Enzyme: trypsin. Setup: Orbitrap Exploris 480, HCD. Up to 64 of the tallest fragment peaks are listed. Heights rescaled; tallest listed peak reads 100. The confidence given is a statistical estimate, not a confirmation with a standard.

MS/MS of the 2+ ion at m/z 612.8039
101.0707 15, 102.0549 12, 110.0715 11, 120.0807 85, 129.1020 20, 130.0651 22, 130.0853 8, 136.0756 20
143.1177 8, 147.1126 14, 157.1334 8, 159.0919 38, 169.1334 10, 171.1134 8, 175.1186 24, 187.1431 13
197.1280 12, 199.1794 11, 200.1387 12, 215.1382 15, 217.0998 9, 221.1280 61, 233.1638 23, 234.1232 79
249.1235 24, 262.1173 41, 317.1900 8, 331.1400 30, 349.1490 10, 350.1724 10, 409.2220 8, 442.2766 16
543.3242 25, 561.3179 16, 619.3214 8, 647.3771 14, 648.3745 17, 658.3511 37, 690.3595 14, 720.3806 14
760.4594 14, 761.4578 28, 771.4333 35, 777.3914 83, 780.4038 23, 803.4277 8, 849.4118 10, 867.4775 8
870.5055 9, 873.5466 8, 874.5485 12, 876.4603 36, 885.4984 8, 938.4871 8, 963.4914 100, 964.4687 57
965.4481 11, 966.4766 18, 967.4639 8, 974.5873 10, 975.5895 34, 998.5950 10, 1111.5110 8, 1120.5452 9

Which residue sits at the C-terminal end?
R = arginine.

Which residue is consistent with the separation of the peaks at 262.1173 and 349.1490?
A residue mass of 87.0320, that of serine (S), matches the observed gap of 87.0317.

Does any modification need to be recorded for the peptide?
Modifications to report: none.

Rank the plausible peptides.
NFSVSEMLAAR (prob. 0.99)

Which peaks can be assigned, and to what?
102.0549 E immonium, 120.0807 F immonium, 175.1186 y1, 234.1232 a2, 262.1173 b2, 317.1900 y3, 331.1400 b3-H2O, 349.1490 b3, 561.3179 y5, 690.3595 y6, 777.3914 y7, 876.4603 y8, 963.4914 y9
Probable co-eluting peptide: SLHAISGGGWVIDTPGIR (3+, m/z 612.67): 409.2220 b4, 442.2766 y4, 543.3242 y5, 658.3511 y6, 771.4333 y7, 780.4038 b9, 870.5055 y8, 966.4766 b10